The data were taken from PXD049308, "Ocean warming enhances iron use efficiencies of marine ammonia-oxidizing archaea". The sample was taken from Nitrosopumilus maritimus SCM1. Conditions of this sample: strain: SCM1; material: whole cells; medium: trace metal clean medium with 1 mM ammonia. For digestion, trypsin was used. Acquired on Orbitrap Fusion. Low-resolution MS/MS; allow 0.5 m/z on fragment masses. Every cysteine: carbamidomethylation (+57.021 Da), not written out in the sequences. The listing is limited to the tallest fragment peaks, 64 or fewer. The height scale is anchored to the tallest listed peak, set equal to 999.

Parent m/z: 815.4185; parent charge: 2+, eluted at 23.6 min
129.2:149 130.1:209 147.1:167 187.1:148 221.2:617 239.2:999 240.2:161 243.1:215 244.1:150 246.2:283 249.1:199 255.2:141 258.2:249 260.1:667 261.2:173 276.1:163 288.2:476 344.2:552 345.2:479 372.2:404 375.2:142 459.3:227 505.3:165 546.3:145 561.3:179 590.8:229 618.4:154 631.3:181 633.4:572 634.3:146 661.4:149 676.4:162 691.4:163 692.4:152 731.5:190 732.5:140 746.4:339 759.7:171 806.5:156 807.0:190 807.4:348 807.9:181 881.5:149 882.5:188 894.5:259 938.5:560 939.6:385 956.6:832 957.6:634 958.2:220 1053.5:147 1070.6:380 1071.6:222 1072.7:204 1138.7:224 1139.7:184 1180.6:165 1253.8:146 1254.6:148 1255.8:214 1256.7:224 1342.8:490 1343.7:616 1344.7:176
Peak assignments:
  221.2 a(2)
  938.5 y(8)
  939.6 y(8) isotope
  258.2 y(2)-H2O
  1138.7 y(10)
  130.1 y(1)-NH3
  249.1 b(2)
  1139.7 y(10) isotope
  631.3 y(5)
  561.3 b(5)-H2O
  147.1 y(1)
  691.4 y(12)++
  276.1 y(2)
  806.5 precursor-H2O++
  881.5 y(7)
  129.2 y(1)-H2O
Peptide: TFENSIGHLNQLEK - 0.95
Modified residues: none
Formula: C71H112N20O24
Theoretical neutral mass: 1628.8158 Da
Backbone bonds with an ion: 7 of 13
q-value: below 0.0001
Source protein: FAD-dependent pyridine nucleotide-disulphide oxidoreductase (Nmar_1785, A9A3Y1)
Residues: 58-71
Organism: Nitrosopumilus maritimus
Order taken from the database: T1-F2, E3-N4, S5-I6, H8-L9, N10-L12